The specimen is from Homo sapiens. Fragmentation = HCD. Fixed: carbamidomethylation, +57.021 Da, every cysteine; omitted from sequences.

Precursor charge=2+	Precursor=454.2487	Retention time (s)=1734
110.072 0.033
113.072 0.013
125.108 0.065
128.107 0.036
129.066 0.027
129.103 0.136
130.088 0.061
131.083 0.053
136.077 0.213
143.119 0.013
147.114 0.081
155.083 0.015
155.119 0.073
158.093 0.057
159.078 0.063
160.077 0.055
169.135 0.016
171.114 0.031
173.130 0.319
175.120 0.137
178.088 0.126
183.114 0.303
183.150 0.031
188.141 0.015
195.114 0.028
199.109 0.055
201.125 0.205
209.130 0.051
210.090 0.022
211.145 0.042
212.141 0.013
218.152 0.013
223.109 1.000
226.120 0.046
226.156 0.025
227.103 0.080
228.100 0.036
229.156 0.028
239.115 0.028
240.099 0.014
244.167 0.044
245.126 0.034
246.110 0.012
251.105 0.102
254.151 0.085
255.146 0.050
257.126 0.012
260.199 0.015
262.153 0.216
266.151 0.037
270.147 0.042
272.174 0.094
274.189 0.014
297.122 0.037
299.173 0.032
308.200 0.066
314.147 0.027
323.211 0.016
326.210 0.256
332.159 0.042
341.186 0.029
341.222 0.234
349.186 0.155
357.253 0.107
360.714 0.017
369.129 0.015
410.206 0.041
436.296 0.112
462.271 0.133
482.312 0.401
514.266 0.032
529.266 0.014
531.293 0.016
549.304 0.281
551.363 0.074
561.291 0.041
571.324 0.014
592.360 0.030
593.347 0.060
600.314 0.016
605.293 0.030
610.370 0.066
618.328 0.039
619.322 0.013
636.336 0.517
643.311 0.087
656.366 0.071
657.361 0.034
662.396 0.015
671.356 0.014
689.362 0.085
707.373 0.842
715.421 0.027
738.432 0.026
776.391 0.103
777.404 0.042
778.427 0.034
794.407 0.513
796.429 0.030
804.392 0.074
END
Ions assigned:
m/z 131.083: SA-CO internal
m/z 158.093: y1-NH3+
m/z 159.078: SA internal
m/z 173.130: a2+
m/z 175.120: y1+
m/z 183.114: b2-H2O+
m/z 201.125: b2+
m/z 228.100: SAS-H2O internal
m/z 244.167: a3+
m/z 245.126: y2-NH3+
m/z 246.110: SAS internal
m/z 254.151: b3-H2O+
m/z 262.153: y2+
m/z 266.151: y5-H2O++
m/z 332.159: y3-NH3+
m/z 341.186: b4-H2O+
m/z 349.186: y3+
m/z 462.271: y4+
m/z 531.293: y5-H2O+
m/z 549.304: y5+
m/z 618.328: y6-H2O+
m/z 636.336: y6+
m/z 689.362: y7-H2O+
m/z 707.373: y7+
m/z 776.391: y8-H2O+
m/z 794.407: y8+
Proposed sequence: LSASSLSSR
Assignment confidence: 99%
Modifications: none; Chemical formula: C36H66N12O15; Intensity explained: 46%; Cleavages seen: 8 of 8